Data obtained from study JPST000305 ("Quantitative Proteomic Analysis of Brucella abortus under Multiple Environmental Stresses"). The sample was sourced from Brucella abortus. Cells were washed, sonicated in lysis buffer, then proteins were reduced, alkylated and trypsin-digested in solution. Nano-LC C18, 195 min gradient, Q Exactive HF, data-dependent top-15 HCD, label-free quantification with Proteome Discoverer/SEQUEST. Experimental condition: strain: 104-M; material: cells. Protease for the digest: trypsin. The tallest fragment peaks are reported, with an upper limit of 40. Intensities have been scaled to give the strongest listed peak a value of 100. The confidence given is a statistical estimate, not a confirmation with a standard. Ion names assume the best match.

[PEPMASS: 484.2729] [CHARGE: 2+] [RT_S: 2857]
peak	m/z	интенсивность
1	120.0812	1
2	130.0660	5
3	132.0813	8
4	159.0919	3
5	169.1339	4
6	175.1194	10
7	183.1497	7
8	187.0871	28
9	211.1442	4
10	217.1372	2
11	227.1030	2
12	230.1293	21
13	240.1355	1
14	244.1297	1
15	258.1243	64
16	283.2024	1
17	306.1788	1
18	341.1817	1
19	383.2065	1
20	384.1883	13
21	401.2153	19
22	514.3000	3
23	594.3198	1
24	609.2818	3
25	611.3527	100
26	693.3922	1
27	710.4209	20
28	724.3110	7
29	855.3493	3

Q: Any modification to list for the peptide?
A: Negative.

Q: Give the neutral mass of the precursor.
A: 966.531 Da, i.e. (m/z − 1.00728) × 2.

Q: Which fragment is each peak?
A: 175.12: y1 +R, 401.22: y3 +PE, 514.30: y4 +I, 611.35: y5 +P, 306.18: y5^2, 710.42: y6 +V, 258.12: b2 +AW, 383.21: y3-18, 384.19: y3-17, 693.39: y6-17, 230.13: a2, 183.15: internal PI-28, 211.14: internal PI, 227.10: internal PE, 159.09: immonium W

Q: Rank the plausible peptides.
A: AWVPIPER
Confidence: near certain